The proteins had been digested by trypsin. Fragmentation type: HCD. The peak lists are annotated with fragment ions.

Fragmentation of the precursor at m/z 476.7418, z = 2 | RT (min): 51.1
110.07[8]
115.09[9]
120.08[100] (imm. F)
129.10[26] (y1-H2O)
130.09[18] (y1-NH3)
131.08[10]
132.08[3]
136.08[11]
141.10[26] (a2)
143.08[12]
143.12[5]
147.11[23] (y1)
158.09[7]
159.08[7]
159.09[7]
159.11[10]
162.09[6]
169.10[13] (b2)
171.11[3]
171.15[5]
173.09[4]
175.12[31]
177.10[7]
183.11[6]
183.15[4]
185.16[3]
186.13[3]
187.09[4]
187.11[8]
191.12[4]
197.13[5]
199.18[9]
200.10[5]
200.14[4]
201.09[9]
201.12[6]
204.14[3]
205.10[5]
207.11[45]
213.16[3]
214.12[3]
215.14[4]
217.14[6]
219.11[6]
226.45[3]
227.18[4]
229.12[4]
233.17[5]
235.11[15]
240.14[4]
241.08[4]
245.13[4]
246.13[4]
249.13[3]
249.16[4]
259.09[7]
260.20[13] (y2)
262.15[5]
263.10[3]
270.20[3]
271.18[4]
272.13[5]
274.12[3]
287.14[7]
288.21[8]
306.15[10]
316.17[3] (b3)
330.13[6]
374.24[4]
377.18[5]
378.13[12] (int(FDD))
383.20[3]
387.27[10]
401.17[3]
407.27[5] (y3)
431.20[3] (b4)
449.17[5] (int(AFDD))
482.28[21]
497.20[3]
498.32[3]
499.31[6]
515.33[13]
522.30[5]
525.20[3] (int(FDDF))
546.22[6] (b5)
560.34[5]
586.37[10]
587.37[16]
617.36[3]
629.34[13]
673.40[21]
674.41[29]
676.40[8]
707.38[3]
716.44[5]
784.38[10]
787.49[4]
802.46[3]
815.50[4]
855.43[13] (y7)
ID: PAFDDFLK 95%
Mods: none
Elemental formula: C46H65N9O13
Calculated mass: 951.4702 Da
Error: -1.2 ppm
Intensity explained: 30%
Backbone bonds with an ion: 7 of 7
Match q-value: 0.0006
Precursor neutral mass: 951.469 Da